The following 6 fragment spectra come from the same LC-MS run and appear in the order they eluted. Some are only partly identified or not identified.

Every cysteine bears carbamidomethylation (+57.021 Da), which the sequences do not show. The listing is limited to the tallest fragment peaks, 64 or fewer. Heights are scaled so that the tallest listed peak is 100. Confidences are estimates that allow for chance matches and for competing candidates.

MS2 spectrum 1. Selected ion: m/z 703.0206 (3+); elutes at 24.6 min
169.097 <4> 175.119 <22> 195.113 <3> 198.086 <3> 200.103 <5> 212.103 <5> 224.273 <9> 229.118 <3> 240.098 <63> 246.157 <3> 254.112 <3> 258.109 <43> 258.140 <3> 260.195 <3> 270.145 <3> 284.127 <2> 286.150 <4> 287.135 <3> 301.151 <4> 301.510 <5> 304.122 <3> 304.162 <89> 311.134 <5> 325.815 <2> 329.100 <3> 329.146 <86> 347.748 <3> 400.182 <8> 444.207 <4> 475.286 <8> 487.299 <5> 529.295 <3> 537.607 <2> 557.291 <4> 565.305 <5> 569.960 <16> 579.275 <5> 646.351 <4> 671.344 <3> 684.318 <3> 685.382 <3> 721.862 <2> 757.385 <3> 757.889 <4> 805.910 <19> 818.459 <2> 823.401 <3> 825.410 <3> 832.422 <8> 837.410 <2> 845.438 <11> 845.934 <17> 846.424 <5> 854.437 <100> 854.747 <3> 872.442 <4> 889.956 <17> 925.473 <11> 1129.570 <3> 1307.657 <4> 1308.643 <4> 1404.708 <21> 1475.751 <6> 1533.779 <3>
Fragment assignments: no ion series assigned
Candidate: unknown

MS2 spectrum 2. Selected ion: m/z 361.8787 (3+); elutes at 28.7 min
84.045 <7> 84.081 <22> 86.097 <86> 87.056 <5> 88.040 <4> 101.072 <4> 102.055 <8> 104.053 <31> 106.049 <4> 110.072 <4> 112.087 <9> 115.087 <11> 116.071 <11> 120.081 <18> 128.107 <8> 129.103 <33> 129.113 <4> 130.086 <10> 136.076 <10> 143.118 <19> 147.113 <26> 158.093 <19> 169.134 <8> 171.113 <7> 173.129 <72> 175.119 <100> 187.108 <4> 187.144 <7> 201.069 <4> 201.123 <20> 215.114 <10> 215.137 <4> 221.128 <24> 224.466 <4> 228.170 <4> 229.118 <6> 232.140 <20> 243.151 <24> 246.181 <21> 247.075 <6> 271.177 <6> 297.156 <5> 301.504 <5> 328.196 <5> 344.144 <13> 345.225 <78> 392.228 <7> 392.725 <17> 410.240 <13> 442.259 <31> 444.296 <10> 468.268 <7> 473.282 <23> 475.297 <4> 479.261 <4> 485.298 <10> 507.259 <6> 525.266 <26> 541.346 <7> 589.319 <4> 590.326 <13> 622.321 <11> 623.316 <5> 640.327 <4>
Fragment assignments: 175.119: y1 +R, 232.140: y2 +G, 345.225: y3 +I, 444.296: y4 +V, 541.346: y5 +P, 271.177: y5++, 640.327: b6, 158.093: y1-NH3, 215.114: y2-NH3, 328.196: y3-NH3, 297.156: b3-H2O, 410.240: b4-H2O, 525.266: b5-H2O, 622.321: b6-H2O, 102.055: a1, 143.118: internal-IG-CO, 171.113: internal-IG, 201.123: internal-LD-CO, 229.118: internal-LD, 84.045: immonium E-H2O, 84.081: immonium K-NH3, 86.097: immonium L/I, 88.040: immonium D, 112.087: immonium R-NH3, 129.113: immonium R
Candidate: EGKLDPVIGR
Chance of being right: 85%
Lower-ranked matches: none in contention
Mods: none
Molecular formula: C47H82N14O15
Theoretical neutral mass: 1082.6084 Da

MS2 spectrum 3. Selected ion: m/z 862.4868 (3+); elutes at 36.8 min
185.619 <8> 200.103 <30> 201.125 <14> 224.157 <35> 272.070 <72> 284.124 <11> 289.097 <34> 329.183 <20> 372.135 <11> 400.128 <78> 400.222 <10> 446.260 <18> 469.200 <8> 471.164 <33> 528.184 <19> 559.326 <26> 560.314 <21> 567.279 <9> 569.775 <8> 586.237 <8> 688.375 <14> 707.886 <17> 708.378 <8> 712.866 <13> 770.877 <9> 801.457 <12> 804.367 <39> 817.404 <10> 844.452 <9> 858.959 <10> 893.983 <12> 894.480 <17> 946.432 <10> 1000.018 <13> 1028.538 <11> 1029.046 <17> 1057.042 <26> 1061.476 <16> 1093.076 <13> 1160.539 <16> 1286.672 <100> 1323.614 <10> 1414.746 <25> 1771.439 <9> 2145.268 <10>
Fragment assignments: no ion series assigned
Candidate: none found

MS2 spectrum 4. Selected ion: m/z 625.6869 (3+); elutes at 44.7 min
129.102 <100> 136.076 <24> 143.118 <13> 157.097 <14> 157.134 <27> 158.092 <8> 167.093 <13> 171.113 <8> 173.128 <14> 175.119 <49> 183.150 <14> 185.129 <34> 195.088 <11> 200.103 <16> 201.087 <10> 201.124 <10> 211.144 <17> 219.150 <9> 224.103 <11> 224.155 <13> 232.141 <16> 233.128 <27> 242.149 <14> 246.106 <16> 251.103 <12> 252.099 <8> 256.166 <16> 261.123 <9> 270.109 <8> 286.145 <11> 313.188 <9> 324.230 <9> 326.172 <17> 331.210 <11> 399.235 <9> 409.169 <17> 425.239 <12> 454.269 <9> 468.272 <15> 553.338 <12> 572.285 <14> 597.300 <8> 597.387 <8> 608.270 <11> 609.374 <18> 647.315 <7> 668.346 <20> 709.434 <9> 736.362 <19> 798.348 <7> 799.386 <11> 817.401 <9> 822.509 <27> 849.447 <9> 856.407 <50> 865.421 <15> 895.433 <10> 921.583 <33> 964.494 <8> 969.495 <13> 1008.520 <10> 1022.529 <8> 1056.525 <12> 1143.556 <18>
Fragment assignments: no ion series assigned
Candidate: not identified

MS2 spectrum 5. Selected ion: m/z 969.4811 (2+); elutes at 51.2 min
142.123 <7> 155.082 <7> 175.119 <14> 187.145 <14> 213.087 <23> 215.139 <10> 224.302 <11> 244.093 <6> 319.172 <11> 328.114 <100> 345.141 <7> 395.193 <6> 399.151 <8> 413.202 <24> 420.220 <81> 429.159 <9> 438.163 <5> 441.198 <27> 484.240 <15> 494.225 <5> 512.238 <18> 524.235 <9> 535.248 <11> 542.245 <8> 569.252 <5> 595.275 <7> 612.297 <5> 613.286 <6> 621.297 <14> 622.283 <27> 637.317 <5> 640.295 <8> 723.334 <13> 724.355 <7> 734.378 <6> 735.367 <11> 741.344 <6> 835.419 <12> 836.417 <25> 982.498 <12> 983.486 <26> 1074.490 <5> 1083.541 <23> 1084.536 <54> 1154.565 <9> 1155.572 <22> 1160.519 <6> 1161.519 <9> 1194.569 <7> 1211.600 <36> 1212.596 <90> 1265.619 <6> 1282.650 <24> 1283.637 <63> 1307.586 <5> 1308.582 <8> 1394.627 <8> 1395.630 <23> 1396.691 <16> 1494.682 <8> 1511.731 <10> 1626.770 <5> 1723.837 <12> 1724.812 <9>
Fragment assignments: no ion series assigned
Candidate: unknown
A peptide near this m/z would explain some peaks: ITPDDLAGATFTISNTGSR/2 at m/z 968.99, with 175.119: y1, 215.139: b2, 319.172: y3, 420.220: y4, 542.245: b5, 621.297: y6, 734.378: y7, 982.498: y9, 1083.541: y10, 1211.600: y12

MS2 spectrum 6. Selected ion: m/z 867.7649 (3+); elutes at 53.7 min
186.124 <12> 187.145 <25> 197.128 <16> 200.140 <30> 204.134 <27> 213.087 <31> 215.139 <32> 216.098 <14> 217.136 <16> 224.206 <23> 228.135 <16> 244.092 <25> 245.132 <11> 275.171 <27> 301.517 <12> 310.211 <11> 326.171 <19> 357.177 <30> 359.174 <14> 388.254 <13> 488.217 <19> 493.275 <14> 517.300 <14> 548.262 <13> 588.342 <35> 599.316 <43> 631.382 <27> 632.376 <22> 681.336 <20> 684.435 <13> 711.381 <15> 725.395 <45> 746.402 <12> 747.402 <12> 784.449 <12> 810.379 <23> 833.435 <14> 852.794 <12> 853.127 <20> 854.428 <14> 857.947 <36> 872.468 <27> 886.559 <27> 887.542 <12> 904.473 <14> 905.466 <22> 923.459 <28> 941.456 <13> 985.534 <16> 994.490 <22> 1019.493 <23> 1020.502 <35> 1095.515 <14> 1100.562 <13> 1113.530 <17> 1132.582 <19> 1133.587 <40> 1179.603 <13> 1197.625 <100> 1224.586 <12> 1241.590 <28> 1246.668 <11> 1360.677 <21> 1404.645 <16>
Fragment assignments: no ion series assigned
Candidate: none found

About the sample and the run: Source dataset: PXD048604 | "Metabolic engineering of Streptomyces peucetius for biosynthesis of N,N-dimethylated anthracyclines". Sample source (organism): Streptomyces peucetius subsp. caesius. enzyme=trypsin. The spectra come from Q Exactive HF, and fragmentation was by HCD.